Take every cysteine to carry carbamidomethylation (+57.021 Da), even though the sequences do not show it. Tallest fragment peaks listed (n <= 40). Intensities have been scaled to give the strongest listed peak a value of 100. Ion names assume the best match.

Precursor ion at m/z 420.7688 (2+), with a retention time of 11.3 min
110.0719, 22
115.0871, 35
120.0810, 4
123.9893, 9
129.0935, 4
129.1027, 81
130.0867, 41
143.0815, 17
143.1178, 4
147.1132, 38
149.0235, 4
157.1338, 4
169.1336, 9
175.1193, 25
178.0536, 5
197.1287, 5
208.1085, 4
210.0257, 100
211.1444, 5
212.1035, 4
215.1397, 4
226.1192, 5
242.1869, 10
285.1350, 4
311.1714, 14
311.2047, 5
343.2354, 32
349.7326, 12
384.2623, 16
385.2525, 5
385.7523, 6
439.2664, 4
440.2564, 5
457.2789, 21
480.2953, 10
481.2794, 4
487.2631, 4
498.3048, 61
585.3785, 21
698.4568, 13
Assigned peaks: 147.1132: y1 +K, 343.2354: y3 +PV, 457.2789: y4 +N, 585.3785: y5 +K, 698.4568: y6 +L, 349.7326: y6(2+), 385.2525: y7(2+) +A, 143.0815: b2 +AA, 384.2623: b4 +LK, 498.3048: b5 +N, 129.1027: y1-H2O, 130.0867: y1-NH3, 439.2664: y4-H2O, 440.2564: y4-NH3, 480.2953: b5-H2O, 481.2794: b5-NH3, 115.0871: a2, 169.1336: internal PV-CO, 197.1287: internal PV, 212.1035: internal NP, 242.1869: internal LK, 311.1714: internal NPV
Top candidate: AALKNPVK [secure]
Mods: none; Formula: C38H69N11O10; Theoretical neutral mass: 839.5229 Da; Protein: Probable ATP-dependent RNA helicase DDX47 (DDX47, Q9H0S4); Position in protein: 218-225; Species: Homo sapiens; Measured neutral mass: 839.523 Da; Order not fixed by the main ion series: P6-V7

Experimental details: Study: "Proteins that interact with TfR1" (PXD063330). Species of origin: Homo sapiens. The study investigates noncanonical nuclear functions of transferrin receptor 1 (TfR1), including its interaction with p53 and regulation of nucleotide excision repair genes. To find TfR1 interaction partners, cells stably expressing Flag-tagged TfR1 were subjected to anti-Flag immunoprecipitation, and co-precipitated proteins were identified by LC-MS/MS. Experimental condition: material: cell lysate immunoprecipitate; genotype: stable Flag-TfR1 expression; treatment: anti-Flag pull-down (bait Flag-TfR1); extract: anti-Flag immunoprecipitation, gel-excised tryptic digest. The sample was digested using trypsin. Instrument: Q Exactive, HCD.